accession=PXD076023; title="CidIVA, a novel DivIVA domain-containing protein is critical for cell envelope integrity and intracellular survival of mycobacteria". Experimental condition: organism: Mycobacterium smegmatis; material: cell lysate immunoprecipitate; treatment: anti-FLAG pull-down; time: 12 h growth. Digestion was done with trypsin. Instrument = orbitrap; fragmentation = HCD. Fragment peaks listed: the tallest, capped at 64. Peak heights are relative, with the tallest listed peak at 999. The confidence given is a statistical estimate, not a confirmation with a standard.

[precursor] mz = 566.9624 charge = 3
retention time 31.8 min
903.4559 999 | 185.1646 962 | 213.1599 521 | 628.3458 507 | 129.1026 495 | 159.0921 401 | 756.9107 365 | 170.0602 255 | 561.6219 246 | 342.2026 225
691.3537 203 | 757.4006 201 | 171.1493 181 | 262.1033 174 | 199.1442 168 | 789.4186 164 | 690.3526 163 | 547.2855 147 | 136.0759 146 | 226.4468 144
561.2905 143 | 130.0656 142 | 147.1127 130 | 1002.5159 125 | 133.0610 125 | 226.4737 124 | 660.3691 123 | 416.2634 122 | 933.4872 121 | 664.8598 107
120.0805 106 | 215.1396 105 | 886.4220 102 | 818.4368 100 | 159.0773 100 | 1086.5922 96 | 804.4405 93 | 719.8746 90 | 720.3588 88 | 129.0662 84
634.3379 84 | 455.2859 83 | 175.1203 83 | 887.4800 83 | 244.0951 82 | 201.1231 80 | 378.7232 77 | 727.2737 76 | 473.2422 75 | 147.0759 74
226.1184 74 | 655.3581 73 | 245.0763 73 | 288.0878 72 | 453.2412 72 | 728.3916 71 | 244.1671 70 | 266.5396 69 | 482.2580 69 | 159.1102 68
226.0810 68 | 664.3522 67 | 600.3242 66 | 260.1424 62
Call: WGQQLQAMKPDLQR
Conf.: high
Alternative assignments: none found
Elemental formula: C74H119N23O21S
Monoisotopic mass: 1697.8672 Da
Precursor mass error: -1.1 ppm
Matched intensity: 26%
Precursor neutral mass: 1697.865 Da
Specificity: one end was not made by the enzyme
Marked peaks: [(159.0921, "immonium W"), (175.1203, "y1"), (378.7232, "y6²⁺"), (416.2634, "y3"), (561.2905, "precursor-NH3³⁺"), (561.6219, "precursor-NH3³⁺ M+1"), (600.3242, "y10²⁺"), (628.3458, "y5"), (655.3581, "y11-H2O²⁺"), (664.3522, "y11²⁺"), (664.8598, "y11²⁺ M+1"), (690.3526, "b12-NH3²⁺"), (719.8746, "y12-NH3²⁺"), (728.3916, "y12²⁺"), (756.9107, "y13²⁺"), (887.4800, "y7"), (1086.5922, "y9")]